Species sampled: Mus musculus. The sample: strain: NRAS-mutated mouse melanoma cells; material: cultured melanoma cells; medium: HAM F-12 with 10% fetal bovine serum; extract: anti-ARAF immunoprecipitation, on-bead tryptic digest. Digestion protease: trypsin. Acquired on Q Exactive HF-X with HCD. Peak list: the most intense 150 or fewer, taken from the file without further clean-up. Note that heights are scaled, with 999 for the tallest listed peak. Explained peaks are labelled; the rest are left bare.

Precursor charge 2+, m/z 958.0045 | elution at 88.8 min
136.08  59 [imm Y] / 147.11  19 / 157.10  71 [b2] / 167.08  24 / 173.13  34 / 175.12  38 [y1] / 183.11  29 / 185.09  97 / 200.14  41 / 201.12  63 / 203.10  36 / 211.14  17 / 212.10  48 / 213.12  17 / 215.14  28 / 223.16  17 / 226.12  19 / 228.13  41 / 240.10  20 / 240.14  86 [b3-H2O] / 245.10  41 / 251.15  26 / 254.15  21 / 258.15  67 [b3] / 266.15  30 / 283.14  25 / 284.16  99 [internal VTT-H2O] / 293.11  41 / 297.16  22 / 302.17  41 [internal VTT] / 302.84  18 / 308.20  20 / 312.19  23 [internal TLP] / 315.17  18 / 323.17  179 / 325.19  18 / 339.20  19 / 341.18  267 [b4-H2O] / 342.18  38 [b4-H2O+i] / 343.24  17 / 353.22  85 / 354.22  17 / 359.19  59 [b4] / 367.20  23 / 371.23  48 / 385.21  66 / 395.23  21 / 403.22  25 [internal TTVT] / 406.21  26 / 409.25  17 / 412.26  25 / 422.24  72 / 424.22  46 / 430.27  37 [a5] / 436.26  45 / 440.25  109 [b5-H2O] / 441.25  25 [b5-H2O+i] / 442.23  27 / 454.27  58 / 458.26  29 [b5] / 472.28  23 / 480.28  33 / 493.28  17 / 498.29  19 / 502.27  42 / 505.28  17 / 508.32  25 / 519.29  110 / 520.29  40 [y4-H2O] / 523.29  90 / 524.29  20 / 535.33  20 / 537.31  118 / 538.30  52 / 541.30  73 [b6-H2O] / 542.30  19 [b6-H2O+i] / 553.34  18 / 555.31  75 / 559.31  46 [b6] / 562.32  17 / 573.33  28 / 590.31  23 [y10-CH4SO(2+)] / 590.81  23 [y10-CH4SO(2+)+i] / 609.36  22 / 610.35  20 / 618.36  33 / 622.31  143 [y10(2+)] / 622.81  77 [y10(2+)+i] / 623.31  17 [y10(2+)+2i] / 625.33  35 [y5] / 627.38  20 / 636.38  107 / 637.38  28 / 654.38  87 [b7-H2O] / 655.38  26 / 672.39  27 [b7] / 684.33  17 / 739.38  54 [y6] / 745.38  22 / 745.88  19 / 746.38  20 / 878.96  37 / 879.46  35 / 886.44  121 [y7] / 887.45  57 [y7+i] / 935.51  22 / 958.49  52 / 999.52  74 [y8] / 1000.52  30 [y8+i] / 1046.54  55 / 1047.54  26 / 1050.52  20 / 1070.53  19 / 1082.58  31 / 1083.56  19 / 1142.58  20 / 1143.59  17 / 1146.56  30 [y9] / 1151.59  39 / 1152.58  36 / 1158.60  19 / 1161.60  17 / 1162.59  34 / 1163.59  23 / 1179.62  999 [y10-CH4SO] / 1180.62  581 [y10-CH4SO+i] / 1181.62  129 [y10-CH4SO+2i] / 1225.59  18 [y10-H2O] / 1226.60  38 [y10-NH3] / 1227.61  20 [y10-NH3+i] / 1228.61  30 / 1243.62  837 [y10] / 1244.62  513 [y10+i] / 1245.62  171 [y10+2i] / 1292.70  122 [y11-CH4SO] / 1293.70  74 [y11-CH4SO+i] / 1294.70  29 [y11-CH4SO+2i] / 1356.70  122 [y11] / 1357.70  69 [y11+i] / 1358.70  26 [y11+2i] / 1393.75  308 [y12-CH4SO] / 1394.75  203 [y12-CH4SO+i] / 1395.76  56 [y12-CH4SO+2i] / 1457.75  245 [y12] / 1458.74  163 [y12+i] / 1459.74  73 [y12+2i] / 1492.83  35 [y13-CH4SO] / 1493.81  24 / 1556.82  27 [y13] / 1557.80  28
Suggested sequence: GVTTVTLPM[Oxidation]IFNSSYLR
Confidence: 0.99
Mods: oxidation on M9
Chemical formula: C86H139N21O26S
Bonds covered: 12 of 16
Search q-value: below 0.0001
Protein: E3 ubiquitin-protein ligase MYCBP2 (Mycbp2, Q7TPH6)
Residues: 4210-4226
Order not fixed by the main ion series: G1-V2, S13-L16